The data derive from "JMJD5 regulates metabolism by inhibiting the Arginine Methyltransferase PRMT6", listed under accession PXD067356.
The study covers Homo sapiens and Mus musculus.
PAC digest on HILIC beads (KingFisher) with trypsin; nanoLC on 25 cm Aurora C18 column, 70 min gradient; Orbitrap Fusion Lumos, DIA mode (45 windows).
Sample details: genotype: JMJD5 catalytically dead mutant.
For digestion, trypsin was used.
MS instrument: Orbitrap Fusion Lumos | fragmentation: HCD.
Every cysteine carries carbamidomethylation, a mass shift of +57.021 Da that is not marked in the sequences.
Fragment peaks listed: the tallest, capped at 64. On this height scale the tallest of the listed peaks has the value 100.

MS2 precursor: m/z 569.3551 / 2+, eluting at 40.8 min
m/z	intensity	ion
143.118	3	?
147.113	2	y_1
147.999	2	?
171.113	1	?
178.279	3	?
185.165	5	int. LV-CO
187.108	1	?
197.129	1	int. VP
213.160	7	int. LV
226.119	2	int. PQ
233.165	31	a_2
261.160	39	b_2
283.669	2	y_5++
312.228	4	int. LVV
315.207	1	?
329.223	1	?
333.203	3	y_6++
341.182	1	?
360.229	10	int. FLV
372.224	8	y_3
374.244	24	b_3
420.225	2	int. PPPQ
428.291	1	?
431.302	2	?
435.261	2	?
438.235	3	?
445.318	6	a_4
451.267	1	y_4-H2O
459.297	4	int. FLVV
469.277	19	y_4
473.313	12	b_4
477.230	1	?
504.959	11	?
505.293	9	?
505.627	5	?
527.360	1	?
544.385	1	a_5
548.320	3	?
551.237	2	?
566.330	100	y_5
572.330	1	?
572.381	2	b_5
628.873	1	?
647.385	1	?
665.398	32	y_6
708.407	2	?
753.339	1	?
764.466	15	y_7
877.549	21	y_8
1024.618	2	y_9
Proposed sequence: LFLVVPPPQK
Est. probability: 0.99
Mods: none
Chemical formula: C57H92N12O12
Calculated monoisotopic mass: 1136.6958 Da
Matched intensity: 85%
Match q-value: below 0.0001
Protein: NHS-like protein 1 (NHSL1, Q5SYE7)
Location: 1205-1214
Stretches of unproven order: P8-Q9